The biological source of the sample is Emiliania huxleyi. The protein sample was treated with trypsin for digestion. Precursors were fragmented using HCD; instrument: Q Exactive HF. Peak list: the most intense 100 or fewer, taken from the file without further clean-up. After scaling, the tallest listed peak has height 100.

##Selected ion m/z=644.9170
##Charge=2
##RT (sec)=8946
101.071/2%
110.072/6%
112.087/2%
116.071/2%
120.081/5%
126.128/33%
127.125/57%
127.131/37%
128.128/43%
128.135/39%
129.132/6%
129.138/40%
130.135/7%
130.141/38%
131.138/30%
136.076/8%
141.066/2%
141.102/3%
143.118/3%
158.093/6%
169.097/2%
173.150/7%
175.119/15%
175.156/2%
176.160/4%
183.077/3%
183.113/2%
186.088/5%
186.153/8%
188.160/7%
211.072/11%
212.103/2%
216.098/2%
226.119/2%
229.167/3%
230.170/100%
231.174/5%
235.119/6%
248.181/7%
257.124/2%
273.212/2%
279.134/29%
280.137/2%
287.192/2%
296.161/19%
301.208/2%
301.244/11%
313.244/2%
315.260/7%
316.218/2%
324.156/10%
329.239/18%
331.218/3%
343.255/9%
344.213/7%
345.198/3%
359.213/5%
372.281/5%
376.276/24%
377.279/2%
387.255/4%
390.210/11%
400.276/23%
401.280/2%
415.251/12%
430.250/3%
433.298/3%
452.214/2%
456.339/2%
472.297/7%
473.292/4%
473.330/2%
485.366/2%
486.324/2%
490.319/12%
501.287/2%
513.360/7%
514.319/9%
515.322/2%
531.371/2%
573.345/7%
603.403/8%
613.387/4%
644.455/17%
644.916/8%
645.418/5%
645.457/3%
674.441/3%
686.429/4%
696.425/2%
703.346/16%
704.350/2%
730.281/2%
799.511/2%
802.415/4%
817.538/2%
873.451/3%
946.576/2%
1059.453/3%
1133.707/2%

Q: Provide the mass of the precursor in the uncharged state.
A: Neutral mass = 2 × (m/z − 1.00728) = 1287.819 Da.

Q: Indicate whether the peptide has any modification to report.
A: Yes - a TMT 6/10/11-plex tag on the N-terminus and a TMT 6/10/11-plex tag on K7.

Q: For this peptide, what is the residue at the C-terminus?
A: That is lysine (K).

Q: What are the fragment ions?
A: {"230.170": "intact tag", "127.125": "tag reporter", "128.128": "tag reporter", "129.138": "tag reporter", "128.135": "tag reporter", "130.141": "tag reporter", "127.131": "tag reporter", "126.128": "tag reporter", "131.138": "tag reporter", "376.276": "y_1", "490.319": "y_2", "343.255": "b_1", "603.403": "y_3", "644.916": "p 2+", "315.260": "a_1", "472.297": "b_2", "130.135": "tag reporter", "573.345": "b_3", "129.132": "tag reporter", "231.174": "intact tag iso1", "645.418": "p 2+ iso1", "473.292": "y_2-NH3", "686.429": "b_4", "377.279": "y_1 iso1", "946.576": "y_6", "799.511": "b_5", "817.538": "y_5"}

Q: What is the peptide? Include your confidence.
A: [TMT6plex]-IETLINK[TMT6plex]
Estimated confidence: 99%
Alternatives: none

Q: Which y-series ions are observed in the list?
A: y1, y2, y3, y5 and y6.

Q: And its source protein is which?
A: Uncharacterized protein (EHUX00137_LOCUS21555, A0A7S3WGX5), residues 192 to 198; it is shared, with other genes numbering 4.

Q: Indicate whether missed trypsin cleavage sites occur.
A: Zero.